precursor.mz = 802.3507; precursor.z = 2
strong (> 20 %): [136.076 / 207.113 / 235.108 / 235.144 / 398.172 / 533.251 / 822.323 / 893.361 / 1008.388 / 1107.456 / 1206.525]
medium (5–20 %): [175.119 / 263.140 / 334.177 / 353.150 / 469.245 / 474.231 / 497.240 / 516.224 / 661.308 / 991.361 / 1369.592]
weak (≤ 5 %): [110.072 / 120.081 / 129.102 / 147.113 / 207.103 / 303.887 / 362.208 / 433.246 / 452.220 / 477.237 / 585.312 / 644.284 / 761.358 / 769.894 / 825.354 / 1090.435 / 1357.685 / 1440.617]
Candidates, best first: {"YAYVVDAC[Carbamidomethyl]Q[Deamidated]PTC[Carbamidomethyl]R": "confident, 99%"}
Matched intensity: 91%
Taxon: Homo sapiens
Explained peaks: 175.119 is y1; 533.251 is y4; 822.323 is y6; 893.361 is y7; 1008.388 is y8; 1107.456 is y9; 1206.525 is y10; 1369.592 is y11; 1440.617 is y12; 235.108 is b2; 398.172 is b3; 497.240 is b4; 516.224 is y4-17; 644.284 is y5-18; 991.361 is y8-17; 1090.435 is y9-17; 207.113 is a2; 469.245 is a4; 235.144 is internal YV-28; 263.140 is internal YV; 334.177 is internal AYV; 362.208 is internal YVV; 433.246 is internal AYVV; 477.237 is internal YVVD; 136.076 is Y immonium

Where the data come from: Sample origin: Homo sapiens. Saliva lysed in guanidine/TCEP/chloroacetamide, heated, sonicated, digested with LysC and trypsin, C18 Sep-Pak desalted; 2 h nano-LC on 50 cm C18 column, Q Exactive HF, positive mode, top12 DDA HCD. Sample details: material: stimulated saliva; extract: LysC and trypsin digest; method: nano-LC C18 reversed phase, Q Exactive HF, top12 DDA HCD. Proteins were cut into peptides with trypsin. For these spectra the fragmentation method was HCD.